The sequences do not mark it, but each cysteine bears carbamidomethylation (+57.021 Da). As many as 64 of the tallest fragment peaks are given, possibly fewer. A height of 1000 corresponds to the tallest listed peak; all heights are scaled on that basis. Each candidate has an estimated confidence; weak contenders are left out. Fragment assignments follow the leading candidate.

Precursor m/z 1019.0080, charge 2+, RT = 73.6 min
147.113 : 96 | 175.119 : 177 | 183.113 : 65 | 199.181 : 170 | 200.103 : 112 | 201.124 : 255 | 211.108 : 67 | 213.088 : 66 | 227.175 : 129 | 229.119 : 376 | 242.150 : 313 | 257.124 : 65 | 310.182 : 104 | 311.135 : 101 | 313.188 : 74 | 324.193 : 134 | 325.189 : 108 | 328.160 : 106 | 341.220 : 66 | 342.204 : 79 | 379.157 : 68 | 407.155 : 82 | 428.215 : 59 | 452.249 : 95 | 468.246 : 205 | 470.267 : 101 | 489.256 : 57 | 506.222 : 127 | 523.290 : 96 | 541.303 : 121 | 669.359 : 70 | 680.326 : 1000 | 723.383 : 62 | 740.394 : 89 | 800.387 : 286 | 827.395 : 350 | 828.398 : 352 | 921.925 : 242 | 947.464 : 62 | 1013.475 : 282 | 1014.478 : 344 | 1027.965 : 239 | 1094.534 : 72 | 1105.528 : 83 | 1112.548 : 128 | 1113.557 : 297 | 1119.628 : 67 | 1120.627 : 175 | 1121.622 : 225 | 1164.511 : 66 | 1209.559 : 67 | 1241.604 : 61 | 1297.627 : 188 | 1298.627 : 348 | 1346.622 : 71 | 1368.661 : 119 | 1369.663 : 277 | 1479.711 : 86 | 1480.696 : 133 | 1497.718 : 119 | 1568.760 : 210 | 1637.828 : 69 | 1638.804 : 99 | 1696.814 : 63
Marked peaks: 147.113: y1, 200.103: int. QA, 201.124: a2, 211.108: b2-18, 213.088: int. PD, 229.119: b2, 242.150: int. IQ, 257.124: int. QAG, 313.188: int. IQA, 324.193: b3-18, 328.160: int. QAQ, 341.220: int. VIQ, 342.204: b3, 452.249: b4-18, 468.246: y4, 470.267: b4, 523.290: b5-18, 541.303: b5, 669.359: b6, 680.326: y6, 740.394: b7, 827.395: y7, 828.398: y7+i, 1013.475: y8, 1014.478: y8+i, 1094.534: y9-18, 1112.548: y9, 1297.627: y11, 1368.661: y12, 1638.804: b15-18
Call: EVIQAQAGQVWFPDSAYK [very high]
Mods: none
Formula: C94H137N23O28
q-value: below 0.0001
Protein match: Acetyl-CoA carboxylase, partial (ACC, D7FZG6)
Measured neutral mass: 2036.001 Da
Order not fixed by the main ion series: E1-V2, G8-Q9, P13-D14, S15-Y17

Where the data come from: The sample was prepared from Ectocarpus siliculosus. The sample: strain: Ec32; material: histones from isolated nuclei; extract: acid-extracted histones, SDS-PAGE gel band, protease digest. Proteins were digested with trypsin. MS/MS on Q Exactive HF-X, fragmentation by HCD.